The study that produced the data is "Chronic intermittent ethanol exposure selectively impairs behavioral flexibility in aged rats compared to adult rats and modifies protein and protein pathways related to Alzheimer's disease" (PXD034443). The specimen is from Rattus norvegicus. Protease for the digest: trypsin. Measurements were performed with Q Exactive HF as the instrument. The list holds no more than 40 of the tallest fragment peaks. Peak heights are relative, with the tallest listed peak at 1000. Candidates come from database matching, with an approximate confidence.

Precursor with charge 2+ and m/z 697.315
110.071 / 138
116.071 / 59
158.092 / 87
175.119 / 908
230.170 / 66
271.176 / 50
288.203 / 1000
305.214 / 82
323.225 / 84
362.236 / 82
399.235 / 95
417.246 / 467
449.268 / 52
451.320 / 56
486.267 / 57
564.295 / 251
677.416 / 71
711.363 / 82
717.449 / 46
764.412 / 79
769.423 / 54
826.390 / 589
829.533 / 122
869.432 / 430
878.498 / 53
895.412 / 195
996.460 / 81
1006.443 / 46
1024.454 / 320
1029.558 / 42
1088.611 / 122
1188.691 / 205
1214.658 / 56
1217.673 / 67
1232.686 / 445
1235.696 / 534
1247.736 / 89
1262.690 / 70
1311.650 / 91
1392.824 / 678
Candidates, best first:
* (tmtpro)-GSDFDC(triox)ELR (90%)
Chemical formula: C50[13C]7H89N13[15N]2O23S
Share of listed intensity explained: 46%
Cleavages seen: 8 of 8
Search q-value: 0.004
Precursor neutral mass: 1392.615 Da
Residues the ladder does not order: none
Peaks accounted for: 158.092 -> y1-NH3+, 175.119 -> y1+, 271.176 -> y2-NH3+, 288.203 -> y2+, 305.214 -> tag ion, 362.236 -> b1+, 399.235 -> y3-H2O+, 417.246 -> y3+, 449.268 -> b2+, 564.295 -> b3+, 711.363 -> b4+, 826.390 -> b5+